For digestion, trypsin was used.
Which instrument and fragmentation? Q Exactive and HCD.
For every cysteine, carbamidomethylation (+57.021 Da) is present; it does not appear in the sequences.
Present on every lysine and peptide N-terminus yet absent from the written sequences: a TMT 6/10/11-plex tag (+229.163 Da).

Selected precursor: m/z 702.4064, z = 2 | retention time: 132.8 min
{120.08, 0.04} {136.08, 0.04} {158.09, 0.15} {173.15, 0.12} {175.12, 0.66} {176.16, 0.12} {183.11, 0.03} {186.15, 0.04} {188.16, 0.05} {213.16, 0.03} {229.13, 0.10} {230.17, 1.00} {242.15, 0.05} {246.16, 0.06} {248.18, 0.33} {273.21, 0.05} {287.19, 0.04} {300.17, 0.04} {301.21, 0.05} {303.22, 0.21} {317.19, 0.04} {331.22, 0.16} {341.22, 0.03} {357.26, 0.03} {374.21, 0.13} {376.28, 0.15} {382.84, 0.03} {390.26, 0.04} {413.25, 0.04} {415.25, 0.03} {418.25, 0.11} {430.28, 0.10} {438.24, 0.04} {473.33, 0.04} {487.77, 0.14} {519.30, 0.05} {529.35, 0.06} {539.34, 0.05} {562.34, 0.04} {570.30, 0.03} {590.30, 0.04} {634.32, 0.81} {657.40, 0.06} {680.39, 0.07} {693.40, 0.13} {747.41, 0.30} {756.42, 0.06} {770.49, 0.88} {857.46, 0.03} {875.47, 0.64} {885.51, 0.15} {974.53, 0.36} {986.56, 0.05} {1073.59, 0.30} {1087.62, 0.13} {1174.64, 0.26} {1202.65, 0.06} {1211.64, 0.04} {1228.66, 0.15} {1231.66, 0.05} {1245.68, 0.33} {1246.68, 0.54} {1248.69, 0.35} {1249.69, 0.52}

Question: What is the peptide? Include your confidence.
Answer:
1. TSTDLQVLAAR (confidence 0.99)

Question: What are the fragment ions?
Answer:
ion	m/z
whole tag	230.17
y7	770.49
b4	634.32
y1	175.12
b6	875.47
b7	974.53
b5	747.41
y10	1073.59
a1	303.22
b1	331.22
y8	885.51
y1-NH3	158.09
parent-H2O(2+)	693.40
b8	1087.62
b2	418.25
y2-NH3	229.13
y4	430.28
y6	657.40
y5	529.35
y2	246.16
y9	986.56
internal LQ	242.15
b3	519.30
y3	317.19
y4-NH3	413.25
y3-NH3	300.17
a2	390.26
b6-H2O	857.46
internal VL	213.16
internal LQV	341.22

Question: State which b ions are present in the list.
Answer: b1, b2, b3, b4, b5, b6, b7 and b8.

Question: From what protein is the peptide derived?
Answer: 5'-3' exonuclease PLD4 (PLD4, Q96BZ4), residues 186 to 196.

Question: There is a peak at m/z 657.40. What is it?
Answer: For m/z 657.40, the assignment is y6: the last 6 residues (QVLAAR), charge 1+.